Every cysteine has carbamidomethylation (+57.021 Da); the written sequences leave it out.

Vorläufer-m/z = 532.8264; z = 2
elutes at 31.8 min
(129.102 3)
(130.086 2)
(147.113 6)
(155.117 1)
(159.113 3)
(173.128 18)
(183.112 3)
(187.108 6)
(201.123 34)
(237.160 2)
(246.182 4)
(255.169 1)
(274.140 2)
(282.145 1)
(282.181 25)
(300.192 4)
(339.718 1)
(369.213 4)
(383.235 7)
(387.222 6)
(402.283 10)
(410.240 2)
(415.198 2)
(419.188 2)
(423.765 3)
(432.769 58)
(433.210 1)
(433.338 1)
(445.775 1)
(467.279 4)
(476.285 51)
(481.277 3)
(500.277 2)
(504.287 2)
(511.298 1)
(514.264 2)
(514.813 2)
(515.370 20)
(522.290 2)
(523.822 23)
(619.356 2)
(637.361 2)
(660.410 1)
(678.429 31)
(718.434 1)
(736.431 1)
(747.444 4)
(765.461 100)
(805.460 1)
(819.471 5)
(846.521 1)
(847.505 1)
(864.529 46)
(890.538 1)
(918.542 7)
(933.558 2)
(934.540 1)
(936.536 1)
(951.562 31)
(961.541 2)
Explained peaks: 129.10 y1-18 | 130.09 y1-17 | 147.11 y1 | 159.11 int. SV-28 | 173.13 a2 | 183.11 b2-18 | 187.11 int. SV | 201.12 b2 | 246.18 y2 | 274.14 int. SVS | 282.18 b3-18 | 300.19 b3 | 339.72 y5(2+) | 369.21 b4-18 | 383.24 y6(2+) | 387.22 b4 | 402.28 y3 | 410.24 b7(2+) | 423.77 y7-18(2+) | 432.77 y7(2+) | 467.28 y8-18(2+) | 476.29 y8(2+) | 515.37 y4 | 523.82 precursor-18(2+) | 678.43 y5 | 747.44 y6-18 | 765.46 y6 | 819.47 b7 | 846.52 y7-18 | 847.51 y7-17 | 864.53 y7 | 918.54 b8 | 933.56 y8-18 | 934.54 y8-17 | 951.56 y8
Rank 1: LSVSYLRVK
Match confidence: 99%
Alternative assignments: none close
Molecular formula: C49H85N13O13
Calculated monoisotopic mass: 1063.6390 Da
Precursor error: -0.7 ppm
Share of listed intensity explained: 93%
Order not shown by the fragments: none

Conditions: Experimental condition: run type: standard. These are HCD spectra. Origin: chemical peptide synthesis.